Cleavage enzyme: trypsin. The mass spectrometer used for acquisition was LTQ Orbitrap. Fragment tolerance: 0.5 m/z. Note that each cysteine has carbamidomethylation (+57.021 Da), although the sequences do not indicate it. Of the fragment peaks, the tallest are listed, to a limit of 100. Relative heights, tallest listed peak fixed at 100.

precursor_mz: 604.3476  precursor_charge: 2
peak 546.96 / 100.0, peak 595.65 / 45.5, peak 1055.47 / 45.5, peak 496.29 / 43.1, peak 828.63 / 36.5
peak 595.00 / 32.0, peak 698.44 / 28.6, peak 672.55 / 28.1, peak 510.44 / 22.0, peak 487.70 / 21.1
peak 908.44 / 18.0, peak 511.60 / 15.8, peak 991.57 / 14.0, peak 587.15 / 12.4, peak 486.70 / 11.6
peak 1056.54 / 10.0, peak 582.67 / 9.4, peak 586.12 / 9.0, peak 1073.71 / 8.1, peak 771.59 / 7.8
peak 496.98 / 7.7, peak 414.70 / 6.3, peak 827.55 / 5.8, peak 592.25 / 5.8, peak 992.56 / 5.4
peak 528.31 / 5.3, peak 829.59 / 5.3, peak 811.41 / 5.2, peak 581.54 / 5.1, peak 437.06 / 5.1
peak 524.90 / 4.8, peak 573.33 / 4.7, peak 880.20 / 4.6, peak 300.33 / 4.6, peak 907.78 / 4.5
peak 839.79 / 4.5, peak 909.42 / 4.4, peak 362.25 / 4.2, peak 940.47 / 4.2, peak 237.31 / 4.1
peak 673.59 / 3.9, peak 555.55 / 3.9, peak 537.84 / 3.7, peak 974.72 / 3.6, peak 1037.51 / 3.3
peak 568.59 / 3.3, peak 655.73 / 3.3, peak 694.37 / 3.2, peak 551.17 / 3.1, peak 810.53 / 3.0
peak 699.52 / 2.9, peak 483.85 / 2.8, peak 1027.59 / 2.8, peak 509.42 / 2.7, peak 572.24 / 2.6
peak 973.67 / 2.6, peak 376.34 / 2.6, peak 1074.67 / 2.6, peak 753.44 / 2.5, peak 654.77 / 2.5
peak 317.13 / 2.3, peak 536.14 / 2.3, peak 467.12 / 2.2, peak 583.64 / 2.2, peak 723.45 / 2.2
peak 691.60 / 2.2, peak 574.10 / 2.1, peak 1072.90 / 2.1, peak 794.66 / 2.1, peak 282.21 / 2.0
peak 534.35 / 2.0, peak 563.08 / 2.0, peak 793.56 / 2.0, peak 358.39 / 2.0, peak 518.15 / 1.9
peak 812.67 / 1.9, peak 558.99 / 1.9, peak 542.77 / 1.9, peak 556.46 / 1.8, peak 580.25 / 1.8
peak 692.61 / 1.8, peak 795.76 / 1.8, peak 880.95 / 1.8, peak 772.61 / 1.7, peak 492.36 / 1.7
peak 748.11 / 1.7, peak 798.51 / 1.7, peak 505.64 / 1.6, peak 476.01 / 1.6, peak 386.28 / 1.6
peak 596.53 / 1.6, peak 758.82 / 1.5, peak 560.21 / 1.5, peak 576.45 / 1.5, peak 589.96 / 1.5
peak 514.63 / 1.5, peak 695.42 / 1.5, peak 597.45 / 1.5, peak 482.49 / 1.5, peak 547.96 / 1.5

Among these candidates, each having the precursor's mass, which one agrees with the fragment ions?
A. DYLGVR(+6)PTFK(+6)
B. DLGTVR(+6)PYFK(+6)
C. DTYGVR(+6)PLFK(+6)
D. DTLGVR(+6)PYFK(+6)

Option: C; peptide: DTYGVR(+6)PLFK(+6). Series b and y, matched ions: 6 for A, 7 for B, 17 for C and 9 for D.

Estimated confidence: 99%
Fragment ions: 546.96 [y9++], 595.65 [prec-H2O++], 1055.47 [b9], 496.29 [y8++], 828.63 [y7], 698.44 [b6], 672.55 [y5], 510.44 [y4], 908.44 [b8], 991.57 [y8], 1056.54 [b9 isotope], 771.59 [y6], 992.56 [y8 isotope], 829.59 [y7 isotope], 300.33 [y2], 909.42 [b8 isotope], 362.25 [b3-H2O], 673.59 [y5 isotope], 974.72 [y8-NH3], 699.52 [b6 isotope], 1027.59 [a9], 973.67 [y8-H2O], 282.21 [y2-H2O], 772.61 [y6 isotope]